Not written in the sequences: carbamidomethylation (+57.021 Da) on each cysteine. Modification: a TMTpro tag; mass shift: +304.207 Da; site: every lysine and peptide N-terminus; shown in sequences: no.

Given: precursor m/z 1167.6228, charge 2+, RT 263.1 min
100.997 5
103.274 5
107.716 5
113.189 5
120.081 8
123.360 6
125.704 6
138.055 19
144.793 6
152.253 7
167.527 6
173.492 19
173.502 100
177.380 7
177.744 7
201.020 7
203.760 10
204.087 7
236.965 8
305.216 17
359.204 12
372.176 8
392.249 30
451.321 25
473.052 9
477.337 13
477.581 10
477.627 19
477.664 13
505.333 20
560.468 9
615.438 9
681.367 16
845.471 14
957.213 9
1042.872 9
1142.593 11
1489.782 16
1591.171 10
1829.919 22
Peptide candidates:
1) SLPAGDALYLSFNPPQPSR (confidence 90%)
Mods: only the fixed ones; Calculated mass: 2333.2340 Da; Cleavages seen: 6 of 18; Species: Mus musculus; Measured neutral mass: 2333.231 Da; Stretches of unproven order: P3-D6, A7-Y9, L10-N13, P14-Q16, P17-R19
Annotated peaks:
120.081  imm. F
305.216  whole tag
359.204  y3
392.249  b1
477.337  a2
505.333  b2
681.367  y6
845.471  b6
1142.593  y10
1489.782  y13
1829.919  y17

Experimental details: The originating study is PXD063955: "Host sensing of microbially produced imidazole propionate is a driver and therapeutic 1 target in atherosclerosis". The sample material stems from Mus musculus. The sample was digested using trypsin. The fragmentation method was HCD, and the measurements were made on Orbitrap Fusion.